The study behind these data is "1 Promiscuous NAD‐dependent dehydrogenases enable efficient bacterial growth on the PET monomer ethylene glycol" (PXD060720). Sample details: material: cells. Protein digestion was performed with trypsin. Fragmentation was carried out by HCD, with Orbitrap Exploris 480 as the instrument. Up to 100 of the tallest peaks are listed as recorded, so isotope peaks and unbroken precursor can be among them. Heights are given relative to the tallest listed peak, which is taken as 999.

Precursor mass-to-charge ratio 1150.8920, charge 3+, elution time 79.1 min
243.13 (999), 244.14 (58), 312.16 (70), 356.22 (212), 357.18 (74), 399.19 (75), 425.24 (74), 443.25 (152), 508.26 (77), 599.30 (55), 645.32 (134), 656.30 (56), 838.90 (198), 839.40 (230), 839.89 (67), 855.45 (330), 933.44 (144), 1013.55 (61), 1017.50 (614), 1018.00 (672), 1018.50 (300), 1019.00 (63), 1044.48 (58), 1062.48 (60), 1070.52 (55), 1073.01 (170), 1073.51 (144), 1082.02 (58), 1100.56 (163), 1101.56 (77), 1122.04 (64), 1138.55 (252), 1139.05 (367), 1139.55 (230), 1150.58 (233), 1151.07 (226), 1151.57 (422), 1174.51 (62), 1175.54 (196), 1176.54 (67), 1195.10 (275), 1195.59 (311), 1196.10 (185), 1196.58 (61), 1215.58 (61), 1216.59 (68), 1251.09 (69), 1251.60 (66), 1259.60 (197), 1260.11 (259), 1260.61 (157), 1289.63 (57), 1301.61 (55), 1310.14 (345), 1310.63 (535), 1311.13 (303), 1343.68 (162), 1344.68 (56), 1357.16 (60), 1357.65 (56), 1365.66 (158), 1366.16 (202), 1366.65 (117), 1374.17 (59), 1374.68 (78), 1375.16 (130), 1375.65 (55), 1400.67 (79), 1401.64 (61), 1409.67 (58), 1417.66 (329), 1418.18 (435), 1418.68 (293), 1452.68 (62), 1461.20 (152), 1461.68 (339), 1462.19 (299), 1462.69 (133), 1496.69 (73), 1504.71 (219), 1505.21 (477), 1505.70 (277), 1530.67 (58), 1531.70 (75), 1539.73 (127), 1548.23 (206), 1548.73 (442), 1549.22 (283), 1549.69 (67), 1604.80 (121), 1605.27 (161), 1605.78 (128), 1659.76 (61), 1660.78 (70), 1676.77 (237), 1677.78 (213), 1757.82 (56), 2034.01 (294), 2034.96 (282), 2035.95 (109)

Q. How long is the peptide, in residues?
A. Its length is 31 residues.

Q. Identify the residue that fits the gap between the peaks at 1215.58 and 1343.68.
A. Observed 128.10, residue mass 128.09, matched to lysine (K).

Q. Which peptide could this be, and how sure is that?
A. IELSSSSQTEINQPFISMDKDSGTPLHMVMK
Confidence in the match: 99%

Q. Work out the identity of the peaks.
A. 243.13 (b2), 244.14 (b2 13C), 356.22 (b3), 357.18 (EIN internal), 425.24 (b4-18), 443.25 (b4), 508.26 (y4), 599.30 (b6-18), 645.32 (y5), 838.90 (y15^2), 839.40 (y15^2 13C), 839.89 (y15^2 13C2), 855.45 (y7), 933.44 (b9), 1013.55 (y9), 1017.50 (y18^2), 1018.00 (y18^2 13C), 1018.50 (y18^2 13C2), 1019.00 (y18^2 13C3), 1044.48 (b10-18), 1062.48 (b10), 1073.01 (y19-17^2), 1073.51 (y19-17^2 13C), 1100.56 (y10), 1101.56 (y10 13C), 1138.55 (y20^2), 1139.05 (y20^2 13C), 1139.55 (y20^2 13C2), 1195.10 (y21^2), 1195.59 (y21^2 13C), 1196.10 (y21^2 13C2), 1215.58 (y11), 1216.59 (y11 13C), 1251.09 (y22-17^2), 1251.60 (y22-17^2 13C), 1259.60 (y22^2), 1260.11 (y22^2 13C), 1260.61 (y22^2 13C2), 1289.63 (b12), 1301.61 (y23-17^2), 1310.14 (y23^2), 1310.63 (y23^2 13C), 1311.13 (y23^2 13C2), 1343.68 (y12), 1344.68 (y12 13C), 1365.66 (y24-17^2), 1366.16 (y24-17^2 13C), 1366.65 (y24-17^2 13C2), 1374.17 (y24^2), 1374.68 (y24^2 13C), 1400.67 (b13-17), 1417.66 (b13), 1452.68 (y26-17^2), 1461.20 (y26^2), 1496.69 (b14-18), 1504.71 (y27^2), 1505.21 (y27^2 13C), 1505.70 (y27^2 13C2), 1539.73 (y28-17^2), 1548.23 (y28^2), 1548.73 (y28^2 13C), 1549.22 (y28^2 13C2), 1604.80 (y29^2), 1659.76 (y15-17), 1660.78 (y30-17^2), 1676.77 (y15), 1677.78 (y15 13C), 2034.01 (y18)

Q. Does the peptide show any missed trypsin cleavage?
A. 1; cleavage was missed after K20.